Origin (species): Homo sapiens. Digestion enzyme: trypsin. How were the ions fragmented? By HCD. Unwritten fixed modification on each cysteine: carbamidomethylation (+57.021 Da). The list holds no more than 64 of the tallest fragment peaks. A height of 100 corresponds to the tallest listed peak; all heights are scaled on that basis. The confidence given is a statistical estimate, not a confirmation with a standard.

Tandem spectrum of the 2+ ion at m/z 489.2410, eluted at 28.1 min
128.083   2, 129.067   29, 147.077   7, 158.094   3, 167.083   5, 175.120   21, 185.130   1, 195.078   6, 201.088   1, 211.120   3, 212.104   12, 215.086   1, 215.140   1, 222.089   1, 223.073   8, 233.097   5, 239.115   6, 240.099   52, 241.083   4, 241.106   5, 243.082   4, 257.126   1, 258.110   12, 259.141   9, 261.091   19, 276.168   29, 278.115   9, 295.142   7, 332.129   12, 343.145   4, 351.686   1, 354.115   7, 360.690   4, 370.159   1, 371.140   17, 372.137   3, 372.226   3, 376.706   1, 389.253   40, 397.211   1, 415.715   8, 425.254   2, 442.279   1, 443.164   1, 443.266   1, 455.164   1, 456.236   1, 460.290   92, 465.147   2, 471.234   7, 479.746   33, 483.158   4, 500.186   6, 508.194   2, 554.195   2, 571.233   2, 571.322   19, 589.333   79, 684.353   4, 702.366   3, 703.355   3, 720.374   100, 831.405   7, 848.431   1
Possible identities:
1) Q[+0.9840]QMEALTR, 0.98
Modified residues: deamidation on Q1
Precursor error: +2.7 ppm
Explained intensity: 76%
Cleavages seen: 7 of 7
Taxon: Homo sapiens
Measured neutral mass: 976.467 Da
Stretches of unproven order: none
Interpreted peaks:
128.083   2 ?, 129.067   29 ?, 147.077   7 ?, 158.094   3 y1-NH3, 167.083   5 ?, 175.120   21 y1, 185.130   1 AL internal, 195.078   6 ?, 201.088   1 EA internal, 211.120   3 ?, 212.104   12 ?, 215.086   1 ?, 215.140   1 LT internal, 222.089   1 ?, 223.073   8 ?, 233.097   5 ME-CO internal, 239.115   6 ?, 240.099   52 b2-H2O, 241.083   4 b2-NH3, 241.106   5 ?, 243.082   4 ME-H2O internal, 257.126   1 ?, 258.110   12 b2, 259.141   9 y2-NH3, 261.091   19 ME internal, 276.168   29 y2, 278.115   9 ?, 295.142   7 ?, 332.129   12 MEA internal, 343.145   4 ?, 351.686   1 y6-H2O++, 354.115   7 ?, 360.690   4 y6++, 370.159   1 ?, 371.140   17 b3-H2O, 372.137   3 ?, 372.226   3 y3-NH3, 376.706   1 ?, 389.253   40 y3, 397.211   1 ?, 415.715   8 y7-H2O++, 425.254   2 ?, 442.279   1 y4-H2O, 443.164   1 ?, 443.266   1 y4-NH3, 455.164   1 ?, 456.236   1 ?, 460.290   92 y4, 465.147   2 ?, 471.234   7 ?, 479.746   33 ?, 483.158   4 ?, 500.186   6 b4-H2O, 508.194   2 ?, 554.195   2 ?, 571.233   2 ?, 571.322   19 y5-H2O, 589.333   79 y5, 684.353   4 ?, 702.366   3 y6-H2O, 703.355   3 y6-NH3, 720.374   100 y6, 831.405   7 y7-NH3, 848.431   1 y7